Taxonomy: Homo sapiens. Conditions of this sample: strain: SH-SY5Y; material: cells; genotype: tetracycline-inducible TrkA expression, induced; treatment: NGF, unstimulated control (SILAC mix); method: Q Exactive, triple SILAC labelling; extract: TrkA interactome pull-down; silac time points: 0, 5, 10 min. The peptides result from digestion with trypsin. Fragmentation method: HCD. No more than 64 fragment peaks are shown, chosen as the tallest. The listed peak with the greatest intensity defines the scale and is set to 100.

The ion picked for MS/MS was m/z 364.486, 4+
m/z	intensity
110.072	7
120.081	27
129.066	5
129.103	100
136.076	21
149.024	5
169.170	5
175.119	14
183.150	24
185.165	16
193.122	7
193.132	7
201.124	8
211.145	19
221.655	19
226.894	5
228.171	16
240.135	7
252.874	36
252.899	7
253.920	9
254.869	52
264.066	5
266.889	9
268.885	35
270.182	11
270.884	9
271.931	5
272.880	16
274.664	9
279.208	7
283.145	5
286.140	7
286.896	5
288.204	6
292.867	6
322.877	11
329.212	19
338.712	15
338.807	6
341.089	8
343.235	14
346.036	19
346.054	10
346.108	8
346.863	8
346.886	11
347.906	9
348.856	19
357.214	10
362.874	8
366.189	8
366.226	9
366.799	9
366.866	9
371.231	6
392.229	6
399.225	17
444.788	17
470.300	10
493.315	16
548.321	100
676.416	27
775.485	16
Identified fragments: 136.076 = imm. Y | 175.119 = y(1) | 211.145 = b(2)-NH3 | 228.171 = b(2) | 274.664 = y(4)²⁺ | 288.204 = y(2) | 329.212 = y(8)³⁺ | 338.712 = y(5)²⁺ | 357.214 = b(3) | 371.231 = int KQ(deam)L | 444.788 = y(7)²⁺ | 470.300 = b(4) | 493.315 = y(8)²⁺ | 548.321 = y(4) | 676.416 = y(5) | 775.485 = y(6)
Peptide call: VKQ(deam)LPLVKPYLR (firm, 99%)
Calculated mass: 1453.9021 Da
Explained intensity: 33%
Bonds covered: 9 of 11
Taxon: Homo sapiens
Measured neutral mass: 1453.915 Da
Residues whose order the peaks leave open: V1-K2, P9-Y10